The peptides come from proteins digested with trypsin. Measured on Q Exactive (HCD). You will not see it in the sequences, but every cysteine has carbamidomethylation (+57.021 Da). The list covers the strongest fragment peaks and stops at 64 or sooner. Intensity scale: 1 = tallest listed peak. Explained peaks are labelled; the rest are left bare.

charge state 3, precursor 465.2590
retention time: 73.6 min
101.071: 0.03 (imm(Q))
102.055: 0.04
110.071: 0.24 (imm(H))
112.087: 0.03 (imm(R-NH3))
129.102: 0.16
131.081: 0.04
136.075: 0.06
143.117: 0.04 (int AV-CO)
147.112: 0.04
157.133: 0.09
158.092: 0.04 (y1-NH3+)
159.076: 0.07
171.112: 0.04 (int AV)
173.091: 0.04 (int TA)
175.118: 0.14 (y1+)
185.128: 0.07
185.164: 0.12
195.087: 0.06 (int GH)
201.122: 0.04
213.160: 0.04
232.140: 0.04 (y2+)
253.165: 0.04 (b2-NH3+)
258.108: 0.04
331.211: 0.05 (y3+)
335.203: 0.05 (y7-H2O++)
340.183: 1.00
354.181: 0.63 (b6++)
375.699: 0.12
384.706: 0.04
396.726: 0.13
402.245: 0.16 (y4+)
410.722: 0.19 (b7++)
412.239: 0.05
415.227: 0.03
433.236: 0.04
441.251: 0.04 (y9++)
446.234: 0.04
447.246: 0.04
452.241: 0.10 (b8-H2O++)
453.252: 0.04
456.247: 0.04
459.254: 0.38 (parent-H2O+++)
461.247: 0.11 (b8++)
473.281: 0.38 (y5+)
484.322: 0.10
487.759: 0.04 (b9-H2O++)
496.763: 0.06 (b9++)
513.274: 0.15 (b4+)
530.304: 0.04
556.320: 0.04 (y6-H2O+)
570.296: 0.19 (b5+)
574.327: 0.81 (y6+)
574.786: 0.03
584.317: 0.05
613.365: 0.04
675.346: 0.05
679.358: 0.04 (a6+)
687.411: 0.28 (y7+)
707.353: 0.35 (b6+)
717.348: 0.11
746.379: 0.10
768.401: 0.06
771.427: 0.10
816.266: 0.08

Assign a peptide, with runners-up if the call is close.
* LRQDGHLTAAVGR - 0.99

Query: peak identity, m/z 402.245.
m/z 402.245 represents y4+, namely the last 4 residues (AVGR), charge 1+.

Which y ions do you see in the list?
y1, y2, y3, y4, y5, y6, y7 and y9.

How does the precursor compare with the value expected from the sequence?
Computed m/z 465.2601, giving -2.5 ppm error.

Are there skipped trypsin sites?
1; cleavage was missed after R2.